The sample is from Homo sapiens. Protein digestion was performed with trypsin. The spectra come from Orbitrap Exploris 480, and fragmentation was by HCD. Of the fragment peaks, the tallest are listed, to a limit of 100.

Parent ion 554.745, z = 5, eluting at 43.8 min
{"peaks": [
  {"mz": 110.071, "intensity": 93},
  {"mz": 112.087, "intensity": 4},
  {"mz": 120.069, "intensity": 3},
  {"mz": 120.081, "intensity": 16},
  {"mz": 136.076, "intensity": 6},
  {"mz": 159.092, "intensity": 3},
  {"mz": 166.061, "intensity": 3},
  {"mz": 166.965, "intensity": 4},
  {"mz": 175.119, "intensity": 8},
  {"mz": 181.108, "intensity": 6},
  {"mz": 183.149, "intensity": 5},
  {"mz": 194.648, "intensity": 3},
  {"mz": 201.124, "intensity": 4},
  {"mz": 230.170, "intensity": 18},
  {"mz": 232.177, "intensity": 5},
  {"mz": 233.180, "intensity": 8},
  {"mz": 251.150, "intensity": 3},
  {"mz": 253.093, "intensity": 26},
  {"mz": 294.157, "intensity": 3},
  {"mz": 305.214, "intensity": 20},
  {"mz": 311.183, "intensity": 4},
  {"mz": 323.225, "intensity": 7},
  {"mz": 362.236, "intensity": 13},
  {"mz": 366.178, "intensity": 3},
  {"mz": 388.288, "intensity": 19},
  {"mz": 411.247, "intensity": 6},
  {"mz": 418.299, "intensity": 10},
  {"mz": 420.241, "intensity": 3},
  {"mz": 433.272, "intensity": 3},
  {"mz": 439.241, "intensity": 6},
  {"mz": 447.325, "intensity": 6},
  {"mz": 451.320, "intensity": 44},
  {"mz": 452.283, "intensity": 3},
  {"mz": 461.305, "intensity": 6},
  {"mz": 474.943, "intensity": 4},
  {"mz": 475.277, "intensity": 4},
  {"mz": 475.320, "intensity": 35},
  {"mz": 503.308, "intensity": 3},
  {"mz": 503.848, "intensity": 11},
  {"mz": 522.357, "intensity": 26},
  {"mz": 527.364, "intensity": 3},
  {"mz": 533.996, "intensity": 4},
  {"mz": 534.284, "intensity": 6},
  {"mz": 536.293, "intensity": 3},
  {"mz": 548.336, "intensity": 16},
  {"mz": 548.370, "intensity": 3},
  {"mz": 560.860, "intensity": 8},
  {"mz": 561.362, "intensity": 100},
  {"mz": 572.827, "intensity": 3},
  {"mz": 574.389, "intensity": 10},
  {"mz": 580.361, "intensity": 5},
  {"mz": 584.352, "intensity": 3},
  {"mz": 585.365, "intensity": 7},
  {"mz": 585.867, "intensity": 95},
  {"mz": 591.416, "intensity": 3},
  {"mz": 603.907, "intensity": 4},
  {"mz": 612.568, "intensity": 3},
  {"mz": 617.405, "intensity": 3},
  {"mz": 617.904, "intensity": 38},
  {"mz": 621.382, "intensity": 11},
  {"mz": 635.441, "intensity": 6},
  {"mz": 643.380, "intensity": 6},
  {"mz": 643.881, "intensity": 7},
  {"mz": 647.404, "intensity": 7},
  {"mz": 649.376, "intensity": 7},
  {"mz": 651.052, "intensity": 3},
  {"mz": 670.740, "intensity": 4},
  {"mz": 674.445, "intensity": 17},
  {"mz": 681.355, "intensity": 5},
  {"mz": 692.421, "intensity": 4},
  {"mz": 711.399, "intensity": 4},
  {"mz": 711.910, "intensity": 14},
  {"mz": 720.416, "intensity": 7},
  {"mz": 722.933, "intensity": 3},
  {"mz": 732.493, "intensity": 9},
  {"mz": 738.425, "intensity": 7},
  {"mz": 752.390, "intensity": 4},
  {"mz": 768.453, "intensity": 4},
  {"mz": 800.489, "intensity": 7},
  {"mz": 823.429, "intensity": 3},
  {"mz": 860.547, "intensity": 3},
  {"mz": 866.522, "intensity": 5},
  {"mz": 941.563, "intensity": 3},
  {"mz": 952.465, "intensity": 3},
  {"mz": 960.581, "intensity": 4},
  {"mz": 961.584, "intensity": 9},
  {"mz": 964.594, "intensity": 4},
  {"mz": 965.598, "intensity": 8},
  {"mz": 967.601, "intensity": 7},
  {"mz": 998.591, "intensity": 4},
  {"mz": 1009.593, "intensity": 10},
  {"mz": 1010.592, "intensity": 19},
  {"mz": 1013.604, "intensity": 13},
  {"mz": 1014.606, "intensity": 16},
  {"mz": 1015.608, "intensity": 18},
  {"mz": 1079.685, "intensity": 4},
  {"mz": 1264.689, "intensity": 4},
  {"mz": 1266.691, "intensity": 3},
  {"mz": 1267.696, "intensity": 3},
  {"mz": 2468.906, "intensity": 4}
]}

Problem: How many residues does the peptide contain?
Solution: Its length is 18 residues.

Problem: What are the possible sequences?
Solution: (+304.21)-GIVK(+304.21)DIIHDPGRGAPLAK(+304.21)
Probability: 99%

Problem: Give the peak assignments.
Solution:
imm(H) 110.071
imm(R-17) 112.087
internal IH 251.150
internal HD 253.093
intact tag 305.214
internal PGR 311.183
b1 362.236
internal IHD 366.178
internal PGRGA 439.241
a2 447.325
y1 451.320
y11(3+) 474.943
y11(3+) M+1 475.277
b2 475.320
b4(2+) 503.848
y2 522.357
b9(3+) 533.996
internal PGRGAP 536.293
internal K(+304.21)D 548.336
b5(2+) 561.362
b3 574.389
y9(2+) 585.867
b6(2+) 617.904
y3 635.441
y10(2+) 643.380
y10(2+) M+1 643.881
internal VK(+304.21)D 647.404
b7(2+) 674.445
y11(2+) 711.910
y4 732.493
y12(2+) 768.453
b9(2+) 800.489
y6 860.547
b14-18(2+) 1010.592